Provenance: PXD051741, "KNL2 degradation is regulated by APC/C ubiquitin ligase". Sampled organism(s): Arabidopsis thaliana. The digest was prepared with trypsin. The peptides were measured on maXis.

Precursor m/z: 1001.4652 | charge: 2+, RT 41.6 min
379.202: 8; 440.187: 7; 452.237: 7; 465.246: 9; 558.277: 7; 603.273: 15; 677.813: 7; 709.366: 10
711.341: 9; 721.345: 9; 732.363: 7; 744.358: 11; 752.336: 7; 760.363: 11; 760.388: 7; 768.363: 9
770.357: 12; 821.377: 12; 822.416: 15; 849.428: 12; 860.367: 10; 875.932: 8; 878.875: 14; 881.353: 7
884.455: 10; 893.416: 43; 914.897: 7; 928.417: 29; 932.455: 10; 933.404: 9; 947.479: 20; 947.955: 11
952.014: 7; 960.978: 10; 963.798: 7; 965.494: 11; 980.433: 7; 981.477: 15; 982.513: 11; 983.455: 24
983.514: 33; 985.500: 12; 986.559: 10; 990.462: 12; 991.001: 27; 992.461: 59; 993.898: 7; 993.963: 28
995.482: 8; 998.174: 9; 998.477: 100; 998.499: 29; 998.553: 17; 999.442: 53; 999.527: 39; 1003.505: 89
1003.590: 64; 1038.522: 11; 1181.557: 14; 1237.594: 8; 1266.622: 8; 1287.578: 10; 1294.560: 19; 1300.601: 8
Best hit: VDHLKDNPFDMDDDVVK - fairly confident
Modifications: none
Chemical formula: C86H132N22O31S
Precursor mass error: +0.4 ppm
Intensity explained: 16%
Cleavages seen: 6 of 16
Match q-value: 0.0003
Measured neutral mass: 2000.916 Da
Fragment assignments: 465.246 [b4], 558.277 [y5-NH3], 821.377 [y7], 822.416 [b7], 878.875 [b15^2], 928.417 [b16^2], 992.461 [p-H2O^2], 1181.557 [b10], 1294.560 [y11]